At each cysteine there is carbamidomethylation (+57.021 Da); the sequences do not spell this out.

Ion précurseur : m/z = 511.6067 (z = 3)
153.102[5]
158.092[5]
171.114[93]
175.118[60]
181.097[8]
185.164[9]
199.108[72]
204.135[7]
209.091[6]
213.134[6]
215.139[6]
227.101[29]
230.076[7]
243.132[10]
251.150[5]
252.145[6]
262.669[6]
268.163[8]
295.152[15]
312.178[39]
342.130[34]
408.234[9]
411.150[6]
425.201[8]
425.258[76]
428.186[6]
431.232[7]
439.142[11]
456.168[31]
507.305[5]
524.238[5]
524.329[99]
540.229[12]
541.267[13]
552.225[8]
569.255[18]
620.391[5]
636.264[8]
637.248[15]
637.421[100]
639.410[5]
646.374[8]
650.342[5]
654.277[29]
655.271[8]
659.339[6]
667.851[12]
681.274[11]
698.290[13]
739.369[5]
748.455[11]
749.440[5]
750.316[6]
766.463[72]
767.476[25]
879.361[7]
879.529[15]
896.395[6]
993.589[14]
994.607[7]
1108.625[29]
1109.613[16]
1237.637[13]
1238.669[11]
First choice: PTPEDNLEIVLHR (99%)
Mods: none; Calculated monoisotopic mass: 1531.7995 Da; Precursor error: -0.8 ppm; Share of listed intensity explained: 84%; Bond coverage: 11 of 12; Organism: Homo sapiens; Observed mass: 1531.798 Da; Specificity: one end was not made by the enzyme; Order taken from the database: P1-T2
Peaks accounted for: y5 (637.421) | y4 (524.329) | a2 (171.114) | y3 (425.258) | y6 (766.463) | b2 (199.108) | y1 (175.118) | y2 (312.178) | PED internal (342.130) | PEDN internal (456.168) | b6 (654.277) | PE internal (227.101) | y9 (1108.625) | PEDNL internal (569.255) | y7 (879.529) | b6-NH3 (637.248) | y2-NH3 (295.152) | y8 (993.589) | y10 (1237.637) | b5 (540.229) | y11++ (667.851) | y6-H2O (748.455) | LE internal (243.132) | y3-NH3 (408.234) | b2-H2O (181.097) | b6-H2O (636.264) | a3 (268.163) | b4 (425.201) | b8-NH3 (879.361) | DN internal (230.076) | b7-NH3 (750.316) | y4++ (262.669) | y11-NH3++ (659.339) | y3++ (213.134) | LE-CO internal (215.139) | PE-H2O internal (209.091) | b8 (896.395) | y6-NH3 (749.440) | LH internal (251.150) | y1-NH3 (158.092) | y5-NH3 (620.391) | y4-NH3 (507.305)

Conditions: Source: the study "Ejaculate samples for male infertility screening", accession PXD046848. Taxon: Homo sapiens. Sample conditions: material: seminal plasma; clinical group: healthy normozoospermic fertile. Enzyme: trypsin. Mass spectrometer used: Q Exactive HF.